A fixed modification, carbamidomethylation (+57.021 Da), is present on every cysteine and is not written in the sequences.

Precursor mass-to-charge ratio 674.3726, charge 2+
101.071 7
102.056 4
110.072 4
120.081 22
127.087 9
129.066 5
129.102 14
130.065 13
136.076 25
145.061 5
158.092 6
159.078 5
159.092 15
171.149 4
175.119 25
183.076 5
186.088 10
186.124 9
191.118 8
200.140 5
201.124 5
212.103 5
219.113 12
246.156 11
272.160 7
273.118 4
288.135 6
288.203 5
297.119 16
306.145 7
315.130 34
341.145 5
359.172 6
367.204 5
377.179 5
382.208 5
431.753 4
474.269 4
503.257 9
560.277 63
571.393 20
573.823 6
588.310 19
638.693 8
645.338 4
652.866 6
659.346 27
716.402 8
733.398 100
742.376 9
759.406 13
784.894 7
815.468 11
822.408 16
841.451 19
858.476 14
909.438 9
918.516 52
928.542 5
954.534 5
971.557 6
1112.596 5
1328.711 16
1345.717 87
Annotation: y1 (175.119), y2 (288.203), y4 (474.269), y5 (588.310), y6 (759.406), y7 (858.476), y8 (971.557), b2 (219.113), b3 (306.145), b4 (377.179), y1-NH3 (158.092), y6-NH3 (742.376), y7-NH3 (841.451), y8-NH3 (954.534), y10-NH3 (1112.596), b3-H2O (288.135), b4-H2O (359.172), a2 (191.118), internal-SAL (272.160), F immonium (120.081)
Leading candidate: FASALVK(+43.01)NDAIR [0.90]
Modified residues: carbamylation on K7
Formula: C59H98N18O18
Error: -0.0 ppm
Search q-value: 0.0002
Order taken from the database: F1-A2, D9-A10

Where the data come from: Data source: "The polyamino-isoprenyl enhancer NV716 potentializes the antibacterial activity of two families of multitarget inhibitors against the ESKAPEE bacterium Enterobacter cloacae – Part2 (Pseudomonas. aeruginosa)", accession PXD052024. Organism(s): Pseudomonas aeruginosa BWHPSA046. The sample: strain: PAO1; material: total cell lysate; extract: streptavidin enrichment of desthiobiotin-clicked proteins. Enzymatic digestion was performed using trypsin. Run on Q Exactive Plus. Multiply charged fragments may be listed at their singly charged m/z, since the data were charge-deconvoluted.